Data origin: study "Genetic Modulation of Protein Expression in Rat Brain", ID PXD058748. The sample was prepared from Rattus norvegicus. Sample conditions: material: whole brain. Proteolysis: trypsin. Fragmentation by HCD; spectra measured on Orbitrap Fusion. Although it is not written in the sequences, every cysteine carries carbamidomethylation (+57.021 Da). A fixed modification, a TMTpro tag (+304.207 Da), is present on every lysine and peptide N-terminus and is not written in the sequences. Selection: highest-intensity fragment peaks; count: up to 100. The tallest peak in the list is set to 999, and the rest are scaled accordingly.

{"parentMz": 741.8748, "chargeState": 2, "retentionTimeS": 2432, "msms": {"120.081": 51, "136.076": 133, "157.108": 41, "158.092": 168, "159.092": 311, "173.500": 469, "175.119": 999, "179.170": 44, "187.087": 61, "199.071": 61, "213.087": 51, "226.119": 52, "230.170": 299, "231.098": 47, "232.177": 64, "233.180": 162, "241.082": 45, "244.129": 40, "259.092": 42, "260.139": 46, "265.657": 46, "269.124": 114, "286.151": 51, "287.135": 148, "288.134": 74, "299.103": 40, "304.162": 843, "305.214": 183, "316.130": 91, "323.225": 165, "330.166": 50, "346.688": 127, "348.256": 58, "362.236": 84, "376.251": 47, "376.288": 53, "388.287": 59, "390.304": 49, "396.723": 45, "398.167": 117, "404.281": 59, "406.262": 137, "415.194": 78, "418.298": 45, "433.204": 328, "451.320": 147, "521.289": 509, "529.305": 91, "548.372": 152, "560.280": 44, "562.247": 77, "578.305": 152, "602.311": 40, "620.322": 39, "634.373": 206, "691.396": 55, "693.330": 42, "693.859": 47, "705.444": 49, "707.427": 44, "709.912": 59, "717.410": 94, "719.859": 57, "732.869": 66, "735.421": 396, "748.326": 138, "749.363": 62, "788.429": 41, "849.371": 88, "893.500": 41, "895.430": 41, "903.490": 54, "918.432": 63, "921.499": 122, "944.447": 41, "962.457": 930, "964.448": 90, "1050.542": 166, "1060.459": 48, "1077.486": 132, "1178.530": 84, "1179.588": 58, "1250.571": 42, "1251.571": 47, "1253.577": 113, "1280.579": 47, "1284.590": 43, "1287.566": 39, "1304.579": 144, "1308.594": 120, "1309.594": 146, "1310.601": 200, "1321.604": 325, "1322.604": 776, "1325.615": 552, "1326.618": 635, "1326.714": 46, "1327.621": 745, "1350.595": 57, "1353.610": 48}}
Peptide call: TDLTWEEER
Reliability: secure
Other contenders: none close
Formula: C58[13C]7H100N14[15N]2O23 | Theoretical neutral mass: 1481.7323 Da | Mass error: +1.9 ppm | Share of listed intensity explained: 46% | Bonds covered: 8 of 8 | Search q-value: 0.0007 | Protein: Small ribosomal subunit protein mS27 (Mrps27, D4A3E8) | Protein's organism: Rattus norvegicus | Measured neutral mass: 1481.735 Da
Assignments:
* 157.108 = y1-H2O
* 158.092 = y1-NH3
* 159.092 = immonium W
* 175.119 = y1
* 231.098 = internal EE-CO
* 241.082 = internal EE-H2O
* 259.092 = internal EE
* 260.139 = internal TW-CO
* 286.151 = y2-H2O
* 287.135 = y2-NH3
* 288.134 = internal TW
* 304.162 = y2
* 305.214 = whole tag
* 316.130 = internal WE
* 330.166 = internal DLT
* 406.262 = b1
* 415.194 = y3-H2O
* 433.204 = y3
* 521.289 = b2
* 562.247 = y4
* 634.373 = b3
* 707.427 = a4
* 717.410 = b4-H2O
* 732.869 = precursor-H2O(2+)
* 735.421 = b4
* 748.326 = y5
* 849.371 = y6
* 893.500 = a5
* 903.490 = b5-H2O
* 921.499 = b5
* 944.447 = y7-H2O
* 962.457 = y7
* 1050.542 = b6
* 1060.459 = y8-NH3
* 1077.486 = y8
* 1179.588 = b7